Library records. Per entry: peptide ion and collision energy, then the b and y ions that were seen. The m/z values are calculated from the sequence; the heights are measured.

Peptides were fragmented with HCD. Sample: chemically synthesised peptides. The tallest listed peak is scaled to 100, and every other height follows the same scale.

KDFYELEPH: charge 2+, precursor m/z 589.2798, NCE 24
156.0768 22 y1
244.1292 11 b2
253.1295 100 y2
382.1721 6 y3
391.1976 6 b3
495.2562 8 y4
554.2609 5 b4
624.2988 10 y5
683.3035 8 b5
787.3621 12 y6
796.3876 8 b6
925.4302 50 b7
934.4305 15 y7
1022.4829 8 b8
1049.4574 22 y8

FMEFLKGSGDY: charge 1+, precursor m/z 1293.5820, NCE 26
279.1162 10 b2
408.1588 42 b3
498.1831 4 y5
555.2272 49 b4
626.2780 100 y6
668.3112 72 b5
739.3621 37 y7
796.4062 27 b6
853.4277 49 b7
886.4305 30 y8
940.4597 53 b8
997.4811 26 b9
1015.4731 21 y9
1112.5081 84 b10
1146.5135 4 y10

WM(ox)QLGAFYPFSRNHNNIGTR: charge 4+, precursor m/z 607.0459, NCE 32
175.1190 3 y1
333.1881 4 y3
334.1220 5 b2
439.2253 1 y11^3
446.2722 2 y4
462.1806 2 b3
471.5762 19 y12^3
525.9307 4 y13^3
541.2841 2 y9^2
560.3151 4 y5
574.9535 1 y14^3
584.8001 7 y10^2
617.6397 2 y16^3
632.2861 1 b5
658.3344 13 y11^2
674.3580 2 y6
703.3232 6 b6
706.8607 100 y12^2
788.3924 12 y13^2
811.4169 1 y7
850.3916 6 b7
861.9266 6 y14^2
897.4451 2 y15^2
925.9559 12 y16^2
982.4979 3 y17^2